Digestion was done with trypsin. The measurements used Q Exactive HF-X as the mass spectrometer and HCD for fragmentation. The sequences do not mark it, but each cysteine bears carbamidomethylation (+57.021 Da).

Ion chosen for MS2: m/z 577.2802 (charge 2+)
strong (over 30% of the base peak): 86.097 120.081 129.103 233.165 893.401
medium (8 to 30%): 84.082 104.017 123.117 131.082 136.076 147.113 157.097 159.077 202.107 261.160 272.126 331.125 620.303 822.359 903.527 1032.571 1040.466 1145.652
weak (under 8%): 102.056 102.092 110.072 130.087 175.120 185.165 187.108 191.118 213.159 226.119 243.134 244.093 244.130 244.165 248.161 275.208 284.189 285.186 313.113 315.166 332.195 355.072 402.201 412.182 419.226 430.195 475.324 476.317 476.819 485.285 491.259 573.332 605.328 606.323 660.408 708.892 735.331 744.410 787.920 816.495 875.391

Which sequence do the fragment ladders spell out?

The neutral mass is 1152.546 Da for the 2+ precursor at m/z 577.2802.

y ions: C-terminus first, starting mass water plus a proton (19.018):
y1 147.113: +128.095 = K
y2 248.161: +101.048 = T
y4 491.259: +243.098 = possibly D + Q, or E + N, or G + W
y5 620.303: +129.044 = E
y6 735.331: +115.028 = D
y7 822.359: +87.028 = S
y8 893.401: +71.042 = A
y9 1040.466: +147.065 = F
Final y -> MH+: 113.09 = L/I

Reading from the N-terminal end, the b series starts at a proton (1.007):
b2 261.160: +260.153 = possibly F + L/I
b3 332.195: +71.035 = A
b4 419.226: +87.031 = S

So far the sequence reads LFASDE[243.098 Da]TK, with masses in place of the unread parts. L is written for L/I.

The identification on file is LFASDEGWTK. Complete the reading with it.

GW accounts for the 243.098 gap (calc. 243.101).
The peptide's calculated mass is 1152.545 Da.

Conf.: confident, 99%
Assignments:
- 129.103: y1-18
- 233.165: a2
- 86.097: immonium L/I
- 120.081: immonium F
- 893.401: y8
- 261.160: b2
- 147.113: y1
- 822.359: y7
- 131.082: int(AS-28)
- 159.077: int(AS)
- 84.082: immonium K-17
- 1040.466: y9
- 620.303: y5
- 248.161: y2
- 102.056: immonium E
- 419.226: b4
- 491.259: y4
- 130.087: y1-17
- 875.391: y8-18
- 332.195: b3
- 735.331: y6